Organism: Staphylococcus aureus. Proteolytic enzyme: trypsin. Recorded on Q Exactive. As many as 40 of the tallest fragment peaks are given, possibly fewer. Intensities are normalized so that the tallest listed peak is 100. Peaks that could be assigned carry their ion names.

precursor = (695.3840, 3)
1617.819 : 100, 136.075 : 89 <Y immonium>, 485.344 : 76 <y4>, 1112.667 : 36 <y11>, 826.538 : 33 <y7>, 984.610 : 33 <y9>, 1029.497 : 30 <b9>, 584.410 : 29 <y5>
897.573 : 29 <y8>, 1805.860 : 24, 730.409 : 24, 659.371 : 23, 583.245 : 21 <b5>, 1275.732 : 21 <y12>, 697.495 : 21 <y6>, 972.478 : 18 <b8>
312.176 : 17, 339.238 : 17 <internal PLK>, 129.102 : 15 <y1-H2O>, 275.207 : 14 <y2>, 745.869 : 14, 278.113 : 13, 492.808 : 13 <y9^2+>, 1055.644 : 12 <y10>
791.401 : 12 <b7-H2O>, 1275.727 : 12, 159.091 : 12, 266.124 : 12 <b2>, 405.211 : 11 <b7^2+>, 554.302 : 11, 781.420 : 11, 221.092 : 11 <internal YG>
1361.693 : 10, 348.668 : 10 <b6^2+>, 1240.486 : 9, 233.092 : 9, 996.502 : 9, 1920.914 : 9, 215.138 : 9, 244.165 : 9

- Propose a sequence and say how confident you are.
  1. HQTSELLYGASAEIVPLKK | 99%

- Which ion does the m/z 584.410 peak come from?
  m/z 584.410 is assigned as y5, that is, the last 5 residues (VPLKK), charge 1+.

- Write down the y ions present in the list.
  y2, y4, y5, y6, y7, y8, y9, y10, y11 and y12.

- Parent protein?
  UvrABC system protein C (uvrC, Q9ZEH3), residues 488 to 506 (not unique: other genes encoding it, 2).